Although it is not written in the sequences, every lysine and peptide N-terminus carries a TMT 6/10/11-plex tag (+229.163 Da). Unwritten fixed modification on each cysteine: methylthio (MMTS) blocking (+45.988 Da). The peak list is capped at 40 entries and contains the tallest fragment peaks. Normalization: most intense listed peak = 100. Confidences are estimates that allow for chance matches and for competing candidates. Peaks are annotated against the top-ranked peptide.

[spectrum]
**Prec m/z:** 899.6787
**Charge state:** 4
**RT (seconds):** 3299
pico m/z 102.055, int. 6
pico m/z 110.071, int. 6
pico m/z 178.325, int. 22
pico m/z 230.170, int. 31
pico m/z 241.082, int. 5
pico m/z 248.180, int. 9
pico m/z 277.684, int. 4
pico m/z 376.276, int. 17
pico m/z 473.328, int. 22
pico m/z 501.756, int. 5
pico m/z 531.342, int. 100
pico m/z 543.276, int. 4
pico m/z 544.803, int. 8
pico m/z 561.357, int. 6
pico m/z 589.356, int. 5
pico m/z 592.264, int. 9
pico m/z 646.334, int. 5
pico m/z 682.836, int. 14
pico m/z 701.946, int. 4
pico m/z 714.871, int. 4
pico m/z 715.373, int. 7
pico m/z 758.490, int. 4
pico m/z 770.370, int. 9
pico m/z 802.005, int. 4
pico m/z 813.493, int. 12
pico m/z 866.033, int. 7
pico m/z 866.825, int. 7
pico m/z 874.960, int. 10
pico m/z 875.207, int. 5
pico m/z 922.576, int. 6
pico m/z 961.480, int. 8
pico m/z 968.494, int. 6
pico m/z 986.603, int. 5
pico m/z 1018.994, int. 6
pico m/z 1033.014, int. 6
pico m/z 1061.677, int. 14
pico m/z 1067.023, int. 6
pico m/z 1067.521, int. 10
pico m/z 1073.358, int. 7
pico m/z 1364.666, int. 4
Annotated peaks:
m/z 376.276: y1 +K
m/z 473.328: y2 +P
m/z 1061.677: y7
m/z 531.342: y7++
m/z 961.480: y14++
m/z 1018.994: y15++ +D
m/z 1067.521: y16++ +P
m/z 277.684: b3-H3PO4++
m/z 501.756: b7-H3PO4++
m/z 592.264: b8-H2O++
m/z 1364.666: b10-H3PO4
m/z 682.836: b10-H3PO4++
m/z 589.356: internal-PRVVH
m/z 102.055: imm E
m/z 110.071: imm H
m/z 230.170: cleaved tag
Assignment: RVS[+79.9663]VCAETFNPDEEEEDNDPRVVHPK
Reliability: 90%
Other candidates: nothing close
PTMs: phosphorylation on S3
Elemental formula: C143[13C]8H238N39[15N]2O54PS2
Calculated monoisotopic mass: 3594.6526 Da
Mass error: +9.2 ppm
Backbone bonds with an ion: 6 of 25
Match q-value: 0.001

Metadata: The sample originates from Mus musculus. The sample: strain: C57BL/6J; material: quadriceps muscle; extract: TiO2 phosphopeptide enrichment (acetyl-lysine flow-through); sex: male; mixed groups: young, aged, aged + Corylin, pooled reference. Protease: trypsin. The measurements were made on Orbitrap Fusion Lumos.